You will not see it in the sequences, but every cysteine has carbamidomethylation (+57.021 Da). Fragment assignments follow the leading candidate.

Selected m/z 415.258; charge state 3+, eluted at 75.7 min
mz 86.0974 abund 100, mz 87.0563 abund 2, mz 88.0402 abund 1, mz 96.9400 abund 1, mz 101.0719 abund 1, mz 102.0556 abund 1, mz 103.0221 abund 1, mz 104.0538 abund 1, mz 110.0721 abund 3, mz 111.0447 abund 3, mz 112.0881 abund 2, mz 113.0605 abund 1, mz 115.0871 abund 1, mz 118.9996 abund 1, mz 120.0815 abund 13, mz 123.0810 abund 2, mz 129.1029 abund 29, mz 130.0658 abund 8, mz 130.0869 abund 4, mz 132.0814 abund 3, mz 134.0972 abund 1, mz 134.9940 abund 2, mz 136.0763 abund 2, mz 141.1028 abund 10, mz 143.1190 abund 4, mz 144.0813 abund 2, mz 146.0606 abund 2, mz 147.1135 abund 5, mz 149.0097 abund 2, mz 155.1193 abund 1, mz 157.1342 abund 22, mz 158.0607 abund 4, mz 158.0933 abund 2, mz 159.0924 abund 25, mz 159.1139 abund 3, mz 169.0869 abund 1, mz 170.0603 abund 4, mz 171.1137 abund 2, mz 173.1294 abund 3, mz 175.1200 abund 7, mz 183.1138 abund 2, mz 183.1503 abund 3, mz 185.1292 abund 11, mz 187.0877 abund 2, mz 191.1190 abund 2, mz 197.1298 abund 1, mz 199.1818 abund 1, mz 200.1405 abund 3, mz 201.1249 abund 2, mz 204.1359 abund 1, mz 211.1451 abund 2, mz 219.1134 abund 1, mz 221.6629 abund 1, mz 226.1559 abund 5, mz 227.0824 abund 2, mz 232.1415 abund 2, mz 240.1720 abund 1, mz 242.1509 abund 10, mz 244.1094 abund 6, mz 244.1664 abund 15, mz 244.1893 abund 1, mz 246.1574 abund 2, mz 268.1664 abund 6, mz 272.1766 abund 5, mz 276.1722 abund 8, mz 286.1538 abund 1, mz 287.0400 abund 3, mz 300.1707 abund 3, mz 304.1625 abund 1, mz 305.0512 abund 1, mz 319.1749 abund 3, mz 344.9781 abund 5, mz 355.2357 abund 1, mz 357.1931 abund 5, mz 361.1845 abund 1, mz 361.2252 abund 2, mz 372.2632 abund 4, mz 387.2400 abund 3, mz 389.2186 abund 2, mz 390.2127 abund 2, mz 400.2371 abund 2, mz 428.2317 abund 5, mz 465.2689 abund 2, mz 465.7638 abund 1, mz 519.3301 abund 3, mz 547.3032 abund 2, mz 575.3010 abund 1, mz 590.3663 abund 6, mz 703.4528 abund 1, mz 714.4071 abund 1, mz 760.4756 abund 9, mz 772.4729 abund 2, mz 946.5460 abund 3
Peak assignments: {"y1": 147.1135, "y2": 244.1664, "y3": 372.2632, "y4": 519.3301, "y5": 590.3663, "y6": 703.4528, "y7": 760.4756, "y8": 946.5460, "b2": 185.1292, "y1-H2O": 129.1029, "y1-NH3": 130.0869, "y2-H2O": 226.1559, "y3-NH3": 355.2357, "y8-NH3++": 465.2689, "a2": 157.1342, "int. GL-CO": 143.1190, "int. GL": 171.1137, "int. AF-CO": 191.1190, "int. AF": 219.1134, "int. GLA": 242.1509, "int. WG": 244.1094, "int. IW-CO": 272.1766, "int. FK": 276.1722, "int. IW": 300.1707, "int. IWG": 357.1931, "int. GLAF": 389.2186, "int. AIWG": 428.2317, "imm. L/I": 86.0974, "imm. F": 120.0815, "imm. W": 159.0924}
Suggested sequence: IAIWGLAFKPK, 0.99
Calculated mass: 1242.7489 Da | Explained intensity: 68% | Bond coverage: 9 of 10 | Neutral mass: 1242.752 Da

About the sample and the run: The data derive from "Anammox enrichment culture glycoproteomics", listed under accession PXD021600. Species in the dataset: Candidatus Kuenenia stuttgartensis and Candidatus Brocadia sapporoensis. Bead-beating lysis, TCA precipitation, reduction/alkylation, trypsin digestion, HLB desalting, optional ZIC glycopeptide enrichment or in-gel digestion; nanoLC C18 on Q Exactive Plus, DDA top10 (MS2 17K or 140K resolution). Recorded for this sample: material: enrichment culture biomass. Peptides were produced with trypsin as the protease. These are HCD spectra.